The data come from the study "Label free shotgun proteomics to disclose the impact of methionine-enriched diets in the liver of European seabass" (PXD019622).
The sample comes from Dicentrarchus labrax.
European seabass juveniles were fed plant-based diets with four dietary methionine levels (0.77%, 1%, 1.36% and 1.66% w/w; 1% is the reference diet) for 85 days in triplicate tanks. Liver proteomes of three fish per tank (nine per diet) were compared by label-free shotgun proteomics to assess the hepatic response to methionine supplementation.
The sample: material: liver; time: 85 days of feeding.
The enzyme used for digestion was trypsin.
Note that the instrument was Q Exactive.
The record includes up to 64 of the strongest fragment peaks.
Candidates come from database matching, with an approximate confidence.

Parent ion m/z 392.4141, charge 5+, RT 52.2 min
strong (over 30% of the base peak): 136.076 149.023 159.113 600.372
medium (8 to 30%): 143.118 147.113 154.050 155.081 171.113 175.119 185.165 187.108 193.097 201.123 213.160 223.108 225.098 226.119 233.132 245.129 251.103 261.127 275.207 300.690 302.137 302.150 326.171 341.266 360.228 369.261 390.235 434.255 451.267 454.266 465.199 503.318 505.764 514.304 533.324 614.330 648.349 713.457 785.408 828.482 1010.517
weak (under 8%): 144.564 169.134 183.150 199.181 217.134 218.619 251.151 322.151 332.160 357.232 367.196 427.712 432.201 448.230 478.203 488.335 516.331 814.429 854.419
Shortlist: {"VIFPGLPSHPQHDVMKR": "99%"}
Modifications: none
Theoretical neutral mass: 1957.0356 Da
Explained intensity: 17%
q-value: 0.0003
Protein: Cystathionine gamma-lyase (cth, A0A8C4GTD9)
Location: 307-323
Species: Dicentrarchus labrax
Neutral mass: 1957.034 Da
Peak identities: {"y1": 175.119, "a2": 185.165, "b2": 213.160, "b3": 360.228, "y3": 434.255, "y7-H2O²⁺": 448.230, "y8²⁺": 505.764, "b5": 514.304, "y4": 533.324, "y5": 648.349, "y6": 785.408, "y8": 1010.517}